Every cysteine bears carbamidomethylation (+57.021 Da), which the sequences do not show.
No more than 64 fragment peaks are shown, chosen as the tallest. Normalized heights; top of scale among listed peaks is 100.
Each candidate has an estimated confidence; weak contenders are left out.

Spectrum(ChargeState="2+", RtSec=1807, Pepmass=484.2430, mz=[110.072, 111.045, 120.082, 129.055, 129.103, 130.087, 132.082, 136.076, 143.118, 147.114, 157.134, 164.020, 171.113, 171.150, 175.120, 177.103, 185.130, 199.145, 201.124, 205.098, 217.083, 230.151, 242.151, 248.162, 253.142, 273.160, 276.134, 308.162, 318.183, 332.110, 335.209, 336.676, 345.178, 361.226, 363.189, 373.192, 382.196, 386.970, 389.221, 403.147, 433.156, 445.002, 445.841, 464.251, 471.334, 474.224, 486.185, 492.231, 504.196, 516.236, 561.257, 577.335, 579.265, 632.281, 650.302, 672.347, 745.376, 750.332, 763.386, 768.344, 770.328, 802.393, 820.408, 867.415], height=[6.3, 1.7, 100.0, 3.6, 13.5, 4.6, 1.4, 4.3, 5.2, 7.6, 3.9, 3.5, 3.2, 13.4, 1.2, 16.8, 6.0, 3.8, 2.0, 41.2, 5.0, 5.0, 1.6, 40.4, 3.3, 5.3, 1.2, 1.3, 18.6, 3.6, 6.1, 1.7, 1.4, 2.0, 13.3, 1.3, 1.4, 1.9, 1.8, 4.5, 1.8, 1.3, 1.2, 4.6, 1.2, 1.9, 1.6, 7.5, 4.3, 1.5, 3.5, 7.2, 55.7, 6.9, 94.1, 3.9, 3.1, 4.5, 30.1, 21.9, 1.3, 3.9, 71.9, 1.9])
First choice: FGLASEDTK
Certainty: 99%
Formula: C42H66N10O16
Monoisotopic mass: 966.4658 Da
Error: +5.8 ppm
Share of listed intensity explained: 82%
Precursor neutral mass: 966.471 Da
Residues whose order the peaks leave open: none
Matched peaks:
mz,ion
120.082,imm. F
129.103,y1-H2O
130.087,y1-NH3
143.118,int(GL-CO)
147.114,y1
157.134,int(LA-CO)
171.113,int(GL)
177.103,a2
185.130,int(LA)
205.098,b2
217.083,int(SE)
230.151,y2-H2O
242.151,int(GLA)
248.162,y2
318.183,b3
332.110,int(SED)
345.178,y3-H2O
361.226,a4
363.189,y3
373.192,y7-H2O++
382.196,y7++
389.221,b4
403.147,int(ASED)
433.156,int(SEDT)
474.224,y4-H2O
492.231,y4
561.257,y5-H2O
579.265,y5
650.302,y6
745.376,y7-H2O
763.386,y7
802.393,y8-H2O
820.408,y8

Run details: Material from Homo sapiens was analysed. Precursors were fragmented using HCD.